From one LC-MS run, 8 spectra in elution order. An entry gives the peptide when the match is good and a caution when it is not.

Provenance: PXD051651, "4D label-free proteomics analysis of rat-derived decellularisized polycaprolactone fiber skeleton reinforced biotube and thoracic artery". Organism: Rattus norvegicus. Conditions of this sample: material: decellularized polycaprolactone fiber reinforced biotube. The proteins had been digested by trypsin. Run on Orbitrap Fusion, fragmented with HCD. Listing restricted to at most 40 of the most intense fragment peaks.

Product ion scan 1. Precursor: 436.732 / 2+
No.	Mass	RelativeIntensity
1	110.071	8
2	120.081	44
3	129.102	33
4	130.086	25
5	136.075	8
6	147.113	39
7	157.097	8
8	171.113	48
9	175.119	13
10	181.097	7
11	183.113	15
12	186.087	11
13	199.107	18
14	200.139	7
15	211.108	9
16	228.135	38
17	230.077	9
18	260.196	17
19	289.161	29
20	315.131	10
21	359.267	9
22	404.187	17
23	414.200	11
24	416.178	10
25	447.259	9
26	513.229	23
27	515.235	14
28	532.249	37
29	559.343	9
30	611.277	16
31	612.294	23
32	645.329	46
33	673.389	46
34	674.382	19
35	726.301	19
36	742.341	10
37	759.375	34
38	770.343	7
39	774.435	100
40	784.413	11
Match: LNIQDNR, 0.99
Calculated monoisotopic mass: 871.4512 Da
Residues the ladder does not order: none
Matched peaks:
m/z 175.12: y1
m/z 200.14: a2
m/z 211.11: b2-NH3
m/z 228.14: b2
m/z 289.16: y2
m/z 404.19: y3
m/z 532.25: y4
m/z 645.33: y5
m/z 742.34: y6-NH3
m/z 759.38: y6

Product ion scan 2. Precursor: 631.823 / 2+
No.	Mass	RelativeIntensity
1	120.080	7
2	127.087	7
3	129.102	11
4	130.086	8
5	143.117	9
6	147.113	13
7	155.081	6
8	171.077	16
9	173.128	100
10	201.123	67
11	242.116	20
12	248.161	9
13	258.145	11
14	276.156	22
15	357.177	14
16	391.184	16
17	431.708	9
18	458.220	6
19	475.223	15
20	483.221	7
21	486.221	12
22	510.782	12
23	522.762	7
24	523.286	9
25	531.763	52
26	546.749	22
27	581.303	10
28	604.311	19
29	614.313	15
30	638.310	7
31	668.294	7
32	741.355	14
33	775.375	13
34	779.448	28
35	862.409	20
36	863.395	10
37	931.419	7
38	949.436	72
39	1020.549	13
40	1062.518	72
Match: TVISSHDQFTK, 0.99
Calculated monoisotopic mass: 1261.6303 Da
Protein's organism: Rattus norvegicus
Residues the ladder does not order: Q8-F9
Matched peaks:
m/z 120.08: F immonium
m/z 129.10: y1-H2O
m/z 130.09: y1-NH3
m/z 147.11: y1
m/z 173.13: a2
m/z 201.12: b2
m/z 248.16: y2
m/z 431.71: y7(2+)
m/z 475.22: y8(2+)
m/z 522.76: y9-H2O(2+)
m/z 523.29: y4
m/z 531.76: y9(2+)
m/z 581.30: y10(2+)
m/z 638.31: y5
m/z 775.38: y6
m/z 862.41: y7
m/z 931.42: y8-H2O
m/z 949.44: y8
m/z 1062.52: y9

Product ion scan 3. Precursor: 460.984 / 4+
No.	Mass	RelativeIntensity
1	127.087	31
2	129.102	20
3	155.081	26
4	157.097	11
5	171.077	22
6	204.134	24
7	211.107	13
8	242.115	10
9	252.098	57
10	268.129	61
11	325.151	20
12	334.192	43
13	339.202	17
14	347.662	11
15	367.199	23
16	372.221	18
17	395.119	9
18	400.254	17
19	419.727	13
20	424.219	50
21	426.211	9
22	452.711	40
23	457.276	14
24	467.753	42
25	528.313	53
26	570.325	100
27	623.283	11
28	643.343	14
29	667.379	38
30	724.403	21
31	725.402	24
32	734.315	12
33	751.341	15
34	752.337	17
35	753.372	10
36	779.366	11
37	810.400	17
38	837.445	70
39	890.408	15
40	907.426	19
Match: VGPP[Oxidation]GPSGNAGPP[Oxidation]GPP[Oxidation]GPVGK, 0.65
Matched peaks:
m/z 127.09: int(GP-CO)
m/z 129.10: a2
m/z 155.08: int(GP)
m/z 157.10: b2
m/z 171.08: int(P[Oxidation]G)
m/z 204.13: y2
m/z 211.11: int(PP[Oxidation])
m/z 242.12: int(GPS)
m/z 268.13: int(GPP[Oxidation])
m/z 325.15: int(GPP[Oxidation]G)
m/z 334.19: y7(2+)
m/z 339.20: a4
m/z 367.20: b4
m/z 400.25: y4
m/z 424.22: b5
m/z 457.28: y5
m/z 467.75: y10(2+)
m/z 570.33: y6
m/z 667.38: y7
m/z 724.40: y8
m/z 779.37: b9
m/z 837.45: y9
m/z 907.43: b11

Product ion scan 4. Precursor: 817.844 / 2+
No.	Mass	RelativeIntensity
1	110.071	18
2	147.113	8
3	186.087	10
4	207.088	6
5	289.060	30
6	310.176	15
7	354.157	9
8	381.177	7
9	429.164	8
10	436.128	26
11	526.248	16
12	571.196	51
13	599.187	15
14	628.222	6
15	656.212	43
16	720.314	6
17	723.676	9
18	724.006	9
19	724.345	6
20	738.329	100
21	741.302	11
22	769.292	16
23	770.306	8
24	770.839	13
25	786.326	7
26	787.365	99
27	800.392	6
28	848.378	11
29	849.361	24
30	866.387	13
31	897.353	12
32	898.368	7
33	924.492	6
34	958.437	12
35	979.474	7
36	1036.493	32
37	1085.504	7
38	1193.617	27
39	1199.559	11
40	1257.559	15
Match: HC[Trioxidation]FYGLQPDSEYK, 0.90
Calculated monoisotopic mass: 1633.6719 Da
Protein's organism: Rattus norvegicus
Residues the ladder does not order: H1-C2, P8-D9, S10-E11
Matched peaks:
m/z 110.07: H immonium
m/z 147.11: y1
m/z 289.06: b2
m/z 310.18: y2
m/z 429.16: int(PDSE)
m/z 436.13: b3
m/z 526.25: y4
m/z 571.20: a4
m/z 599.19: b4
m/z 656.21: b5
m/z 720.31: y6-H2O
m/z 738.33: y6
m/z 741.30: a6
m/z 769.29: b6
m/z 848.38: y7-H2O
m/z 849.36: y7-NH3
m/z 866.39: y7
m/z 897.35: b7
m/z 979.47: y8
m/z 1036.49: y9
m/z 1199.56: y10

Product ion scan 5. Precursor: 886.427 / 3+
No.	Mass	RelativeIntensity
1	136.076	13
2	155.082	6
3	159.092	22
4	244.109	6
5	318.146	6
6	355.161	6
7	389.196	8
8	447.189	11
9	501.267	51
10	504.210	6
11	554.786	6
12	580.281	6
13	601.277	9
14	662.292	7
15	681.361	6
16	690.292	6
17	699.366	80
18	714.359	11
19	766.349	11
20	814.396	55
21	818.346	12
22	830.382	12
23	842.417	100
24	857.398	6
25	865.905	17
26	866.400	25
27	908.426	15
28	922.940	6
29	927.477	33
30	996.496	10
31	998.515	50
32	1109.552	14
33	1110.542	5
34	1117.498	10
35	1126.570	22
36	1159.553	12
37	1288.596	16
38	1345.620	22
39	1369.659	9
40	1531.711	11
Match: MTRPDLQPGYEGWQAIDPTPQEK, 0.99
Calculated monoisotopic mass: 2656.2592 Da
Protein's organism: Rattus norvegicus
Residues the ladder does not order: M1-R3, P4-D5, P8-G9, P18-T19, P20-K23
Matched peaks:
m/z 136.08: Y immonium
m/z 155.08: int(PG)
m/z 159.09: W immonium
m/z 244.11: int(GW)
m/z 318.15: int(PGY)
m/z 355.16: int(PQE)
m/z 389.20: b3
m/z 447.19: int(PGYE)
m/z 501.27: y4
m/z 504.21: int(PGYEG)
m/z 554.79: y10-H2O(2+)
m/z 580.28: b10(2+)
m/z 601.28: b5
m/z 681.36: y6-H2O
m/z 690.29: int(PGYEGW)
m/z 699.37: y6
m/z 714.36: b6
m/z 766.35: b13(2+)
m/z 814.40: y7
m/z 830.38: b14(2+)
m/z 842.42: b7
m/z 865.91: b15(2+)
m/z 866.40: b15(2+)+i
m/z 908.43: y16(2+)
m/z 927.48: y8
m/z 996.50: b9
m/z 998.52: y9
m/z 1109.55: y10-NH3
m/z 1126.57: y10
m/z 1159.55: b10
m/z 1288.60: b11
m/z 1345.62: b12
m/z 1369.66: y12
m/z 1531.71: b13

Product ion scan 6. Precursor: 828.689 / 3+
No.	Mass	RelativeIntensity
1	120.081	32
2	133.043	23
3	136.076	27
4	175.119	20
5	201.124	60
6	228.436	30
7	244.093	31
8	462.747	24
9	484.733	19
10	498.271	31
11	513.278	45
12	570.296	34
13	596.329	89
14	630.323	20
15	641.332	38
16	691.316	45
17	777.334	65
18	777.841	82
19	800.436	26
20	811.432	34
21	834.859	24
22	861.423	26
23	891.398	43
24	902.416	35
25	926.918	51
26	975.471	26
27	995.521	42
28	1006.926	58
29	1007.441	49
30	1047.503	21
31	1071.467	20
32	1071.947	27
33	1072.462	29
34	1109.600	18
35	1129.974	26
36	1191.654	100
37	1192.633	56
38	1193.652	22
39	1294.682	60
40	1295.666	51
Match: DINEC[Carbamidomethyl]ALDPDIC[Carbamidomethyl]ANGIC[Carbamidomethyl]ENLR with a sodium ion in place of a proton (+21.982 Da) (unlocalised), 0.90
Matched peaks:
m/z 133.04: C(cam) immonium
m/z 175.12: y1
m/z 201.12: a2
m/z 513.28: y4-H2O
m/z 691.32: y5
m/z 777.33: y13(2+)
m/z 777.84: y13(2+)+i
m/z 834.86: y14(2+)
m/z 861.42: y7
m/z 891.40: y15(2+)
m/z 926.92: y16(2+)
m/z 975.47: y8
m/z 1006.93: y17(2+)
m/z 1071.47: y18(2+)

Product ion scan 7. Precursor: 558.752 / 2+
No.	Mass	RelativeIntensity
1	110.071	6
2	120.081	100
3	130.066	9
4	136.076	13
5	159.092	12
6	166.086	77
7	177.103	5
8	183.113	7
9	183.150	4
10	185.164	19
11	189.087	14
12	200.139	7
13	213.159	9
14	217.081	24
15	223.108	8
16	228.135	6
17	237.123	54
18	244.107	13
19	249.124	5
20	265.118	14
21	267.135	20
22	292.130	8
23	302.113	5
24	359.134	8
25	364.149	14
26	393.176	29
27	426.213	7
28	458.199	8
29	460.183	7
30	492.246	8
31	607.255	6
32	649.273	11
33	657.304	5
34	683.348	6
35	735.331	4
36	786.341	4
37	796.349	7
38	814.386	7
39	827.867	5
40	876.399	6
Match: TYQVGWDTF, 0.99
Calculated monoisotopic mass: 1115.4924 Da
Protein's organism: Rattus norvegicus
Residues the ladder does not order: T1-Y2, G5-D7
Matched peaks:
m/z 120.08: F immonium
m/z 136.08: Y immonium
m/z 159.09: W immonium
m/z 166.09: y1
m/z 189.09: int(DT-CO)
m/z 200.14: int(QV-CO)
m/z 217.08: int(DT)
m/z 228.14: int(QV)
m/z 237.12: a2
m/z 244.11: int(GW)
m/z 249.12: y2-H2O
m/z 265.12: b2
m/z 267.14: y2
m/z 292.13: int(YQ)
m/z 302.11: int(WD)
m/z 359.13: int(GWD)
m/z 364.15: y3-H2O
m/z 393.18: b3
m/z 460.18: int(GWDT)
m/z 492.25: b4
m/z 607.26: y5-H2O

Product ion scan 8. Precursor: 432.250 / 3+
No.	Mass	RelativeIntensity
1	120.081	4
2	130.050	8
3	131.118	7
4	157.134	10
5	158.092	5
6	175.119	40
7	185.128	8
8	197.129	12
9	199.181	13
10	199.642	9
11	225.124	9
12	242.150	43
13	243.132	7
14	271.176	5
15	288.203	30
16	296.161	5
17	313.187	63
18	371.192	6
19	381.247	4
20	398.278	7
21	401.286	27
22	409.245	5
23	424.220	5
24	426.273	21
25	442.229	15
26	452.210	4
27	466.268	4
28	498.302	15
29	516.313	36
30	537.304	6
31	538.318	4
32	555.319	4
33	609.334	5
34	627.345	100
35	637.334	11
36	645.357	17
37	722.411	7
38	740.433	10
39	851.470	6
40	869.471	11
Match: IQAIELE[Dehydrated]DLLR, 0.75; IQAIELED[Dehydrated]LLR, 0.15
Localization is not certain.
Protein's organism: Rattus norvegicus
Matched peaks (best match):
m/z 157.13: int(AI-CO)
m/z 158.09: y1-NH3
m/z 175.12: y1
m/z 185.13: int(AI)
m/z 225.12: b2-NH3
m/z 242.15: b2
m/z 243.13: int(IE)
m/z 271.18: y2-NH3
m/z 288.20: y2
m/z 296.16: b3-NH3
m/z 313.19: b3
m/z 398.28: a4
m/z 401.29: y3
m/z 409.25: b4-NH3
m/z 426.27: b4
m/z 442.23: int(QAIE)
m/z 498.30: y4-H2O
m/z 516.31: y4
m/z 537.30: b5-H2O
m/z 555.32: b5
m/z 609.33: y5-H2O
m/z 627.35: y5
m/z 722.41: y6-H2O
m/z 740.43: y6
m/z 851.47: y7-H2O
m/z 869.47: y7